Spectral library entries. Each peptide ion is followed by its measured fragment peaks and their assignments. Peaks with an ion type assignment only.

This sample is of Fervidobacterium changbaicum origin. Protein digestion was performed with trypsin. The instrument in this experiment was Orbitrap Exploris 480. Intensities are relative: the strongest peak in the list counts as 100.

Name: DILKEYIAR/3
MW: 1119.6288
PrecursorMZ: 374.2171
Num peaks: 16
136.075 18 Imm-Y
158.092 5 y1-17
175.119 18 y1
201.123 100 a2
240.135 4 KE-18 internal
242.186 6 LK internal
246.156 28 y2
258.143 4 KE internal
359.239 14 y3
371.229 6 LKE internal
390.224 12 y6^2
522.303 21 y4
599.338 3 b5
633.335 5 y5-18
651.345 61 y5
779.435 11 y6
ID confidence: 0.99

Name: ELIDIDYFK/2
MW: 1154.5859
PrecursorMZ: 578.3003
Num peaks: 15
120.081 33 Imm-F
129.102 24 y1-18
130.086 14 y1-17
136.075 17 Imm-Y
147.113 23 y1
215.139 100 a2
225.124 17 b2-18
243.134 31 b2
294.182 31 y2
344.145 22 DID internal
457.243 27 y3
572.271 29 y4
685.356 25 y5
800.381 64 y6
913.467 37 y7
ID confidence: 0.99

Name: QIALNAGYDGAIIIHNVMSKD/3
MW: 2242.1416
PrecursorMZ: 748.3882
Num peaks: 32
129.066 21 AG internal
136.076 43 Imm-Y
157.133 22 IA-28 internal
158.093 10 NA-28 internal
185.128 20 IA internal
186.088 23 NA internal
214.155 100 a2
216.134 32 SK internal
224.140 10 b2-18
228.135 20 LN internal
242.150 35 b2
262.140 23 y2
295.176 12 b3-18
296.161 16 b3-17
299.172 36 ALN internal
313.187 27 b3
349.174 22 y3
464.261 13 IHNV internal
480.211 20 y4
585.326 11 y10^2
594.325 21 b6-17
649.348 15 y12^2
693.323 19 y6
816.911 11 y15^2
830.380 56 y7
873.459 17 b17-18^2
909.456 15 y17^2
943.466 42 y8
985.474 15 b10-18
1056.540 68 y9
1169.620 33 y10
1297.675 13 y12
ID confidence: 0.99